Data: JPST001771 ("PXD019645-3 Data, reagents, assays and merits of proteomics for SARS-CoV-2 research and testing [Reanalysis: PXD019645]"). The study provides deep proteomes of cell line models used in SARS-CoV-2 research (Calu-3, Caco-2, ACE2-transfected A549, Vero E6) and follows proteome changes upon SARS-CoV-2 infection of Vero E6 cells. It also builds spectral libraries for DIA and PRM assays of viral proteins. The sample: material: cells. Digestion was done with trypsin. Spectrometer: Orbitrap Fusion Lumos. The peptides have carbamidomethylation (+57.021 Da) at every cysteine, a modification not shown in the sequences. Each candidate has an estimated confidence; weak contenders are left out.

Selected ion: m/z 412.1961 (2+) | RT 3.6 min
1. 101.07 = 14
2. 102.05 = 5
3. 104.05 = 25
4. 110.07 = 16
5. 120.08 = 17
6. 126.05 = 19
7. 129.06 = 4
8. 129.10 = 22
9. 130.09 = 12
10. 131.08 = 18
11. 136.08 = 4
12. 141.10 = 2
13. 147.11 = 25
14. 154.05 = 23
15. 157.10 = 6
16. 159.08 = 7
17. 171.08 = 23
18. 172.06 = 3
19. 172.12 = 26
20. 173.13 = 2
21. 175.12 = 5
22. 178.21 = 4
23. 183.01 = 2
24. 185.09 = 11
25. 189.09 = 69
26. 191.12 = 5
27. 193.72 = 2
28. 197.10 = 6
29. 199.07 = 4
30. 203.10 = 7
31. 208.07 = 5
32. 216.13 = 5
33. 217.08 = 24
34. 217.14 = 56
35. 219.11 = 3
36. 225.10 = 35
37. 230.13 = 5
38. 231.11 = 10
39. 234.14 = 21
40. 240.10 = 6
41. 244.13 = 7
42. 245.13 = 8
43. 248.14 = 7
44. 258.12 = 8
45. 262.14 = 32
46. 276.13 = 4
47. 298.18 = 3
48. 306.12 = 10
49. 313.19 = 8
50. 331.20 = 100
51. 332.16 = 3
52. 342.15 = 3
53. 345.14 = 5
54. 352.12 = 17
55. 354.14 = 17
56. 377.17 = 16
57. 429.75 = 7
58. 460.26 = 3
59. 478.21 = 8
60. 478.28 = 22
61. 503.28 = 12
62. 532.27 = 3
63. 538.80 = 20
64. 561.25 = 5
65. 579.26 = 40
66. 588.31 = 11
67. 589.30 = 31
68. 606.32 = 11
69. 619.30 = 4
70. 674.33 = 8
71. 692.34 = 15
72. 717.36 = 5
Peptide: MLTTDDK, 0.99
Modifications: none
Molecular formula: C33H58N8O14S
Monoisotopic mass: 822.3793 Da
Precursor mass error: -2.0 ppm
Share of listed intensity explained: 28%
Order taken from the database: none
Fragment annotation:
104.05 → immonium M
129.10 → y1-H2O+
130.09 → y1-NH3+
147.11 → y1+
217.14 → a2+
244.13 → y2-H2O+
245.13 → b2+
262.14 → y2+
377.17 → y3+
478.21 → y4+
561.25 → y5-H2O+
579.26 → y5+
674.33 → y6-H2O+
692.34 → y6+